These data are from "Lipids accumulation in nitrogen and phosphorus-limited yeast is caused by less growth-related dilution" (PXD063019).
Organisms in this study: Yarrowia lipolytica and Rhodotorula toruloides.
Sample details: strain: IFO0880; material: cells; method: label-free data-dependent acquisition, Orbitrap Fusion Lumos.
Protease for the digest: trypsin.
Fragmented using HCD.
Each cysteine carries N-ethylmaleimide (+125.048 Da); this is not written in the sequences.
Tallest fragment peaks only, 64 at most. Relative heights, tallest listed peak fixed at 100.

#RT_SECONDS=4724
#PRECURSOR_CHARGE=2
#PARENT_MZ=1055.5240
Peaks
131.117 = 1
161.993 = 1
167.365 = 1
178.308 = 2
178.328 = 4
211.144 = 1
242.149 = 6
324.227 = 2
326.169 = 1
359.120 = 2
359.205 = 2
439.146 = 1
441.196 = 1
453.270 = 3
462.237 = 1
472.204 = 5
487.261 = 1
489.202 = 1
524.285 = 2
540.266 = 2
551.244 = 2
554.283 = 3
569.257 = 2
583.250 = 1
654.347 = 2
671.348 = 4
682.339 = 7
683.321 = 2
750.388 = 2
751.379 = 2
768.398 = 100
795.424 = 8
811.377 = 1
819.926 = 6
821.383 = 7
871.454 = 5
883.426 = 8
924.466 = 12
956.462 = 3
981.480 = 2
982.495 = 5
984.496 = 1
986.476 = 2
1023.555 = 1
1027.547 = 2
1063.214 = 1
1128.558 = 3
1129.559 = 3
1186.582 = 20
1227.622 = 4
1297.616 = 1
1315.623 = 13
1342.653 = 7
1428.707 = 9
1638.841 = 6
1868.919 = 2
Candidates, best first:
1) LQDDPLLEGFVDPPSQRPS 99%
Modified residues: none; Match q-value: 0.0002; Source protein: Uncharacterized protein (AAT19DRAFT_15954, A0A2T0A5A1); Organism: Rhodotorula toruloides; Neutral mass: 2109.033 Da; Order taken from the database: L1-Q2, P14-S15, R17-S19
Peak annotations:
- int PL, 211.144
- b2, 242.149
- int PLL, 324.227
- int DPL, 326.169
- int QDD, 359.120
- y3, 359.205
- int DDPL, 441.196
- int PLLE, 453.270
- b4, 472.204
- y4, 487.261
- b5-H2O, 551.244
- b5, 569.257
- a6, 654.347
- y6, 671.348
- b6, 682.339
- y7-H2O, 750.388
- y7-NH3, 751.379
- y7, 768.398
- b7, 795.424
- y15++, 819.926
- y8, 883.426
- b8, 924.466
- b9, 981.480
- y9, 982.495
- b10, 1128.558
- y10, 1129.559
- y11, 1186.582
- b11, 1227.622
- y12-H2O, 1297.616
- y12, 1315.623
- b12, 1342.653
- y13, 1428.707
- y15, 1638.841
- y17, 1868.919